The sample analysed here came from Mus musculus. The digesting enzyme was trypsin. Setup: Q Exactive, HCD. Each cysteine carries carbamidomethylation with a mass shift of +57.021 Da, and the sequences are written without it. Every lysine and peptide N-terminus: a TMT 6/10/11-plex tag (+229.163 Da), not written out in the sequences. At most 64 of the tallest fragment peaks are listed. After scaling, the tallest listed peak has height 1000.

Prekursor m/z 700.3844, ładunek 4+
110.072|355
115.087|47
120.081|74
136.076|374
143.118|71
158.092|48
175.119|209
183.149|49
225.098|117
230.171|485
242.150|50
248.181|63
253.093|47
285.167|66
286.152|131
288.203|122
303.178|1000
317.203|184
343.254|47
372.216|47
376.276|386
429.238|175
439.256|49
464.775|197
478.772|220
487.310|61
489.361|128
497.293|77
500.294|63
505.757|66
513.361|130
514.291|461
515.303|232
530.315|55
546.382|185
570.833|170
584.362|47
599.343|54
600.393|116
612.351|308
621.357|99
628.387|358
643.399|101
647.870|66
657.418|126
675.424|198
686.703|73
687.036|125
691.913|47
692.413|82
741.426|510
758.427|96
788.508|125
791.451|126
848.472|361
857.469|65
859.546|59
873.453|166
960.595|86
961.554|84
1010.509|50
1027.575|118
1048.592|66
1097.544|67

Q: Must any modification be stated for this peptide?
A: None.

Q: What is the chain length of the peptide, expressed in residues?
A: Residue count: 21.

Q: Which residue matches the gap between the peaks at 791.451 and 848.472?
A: Observed 57.021, residue mass 57.021, matched to glycine (G).

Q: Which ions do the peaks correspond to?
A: 175.119 [y1 +R], 303.178 [y2 +Q], 741.426 [y6], 692.413 [y10(2+)], 317.203 [b1 +S], 515.303 [b3 +PT], 628.387 [b4 +L], 791.451 [b5 +Y], 848.472 [b6 +G], 961.554 [b7 +I], 1048.592 [b8 +S], 686.703 [b15(3+)], 158.092 [y1-17], 285.167 [y2-18], 286.152 [y2-17], 497.293 [b3-18], 487.310 [a3], 600.393 [a4], 225.098 [int. SH], 253.093 [int. HD], 439.256 [int. DPLL], 530.315 [int. KGD], 643.399 [int. DLKG], 110.072 [imm H], 136.076 [imm Y], 230.171 [intact tag], 687.036 [b15(3+) M+1]

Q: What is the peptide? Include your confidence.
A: {"SPTLYGISHDDLKGDPLLDQR": "99%"}

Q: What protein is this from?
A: U5 small nuclear ribonucleoprotein 200 kDa helicase (Snrnp200, Q6P4T2), residues 932 to 952.

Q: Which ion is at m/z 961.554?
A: The peak at m/z 961.554 is assigned to b7, which represents the first 7 residues (SPTLYGI), charge 1+.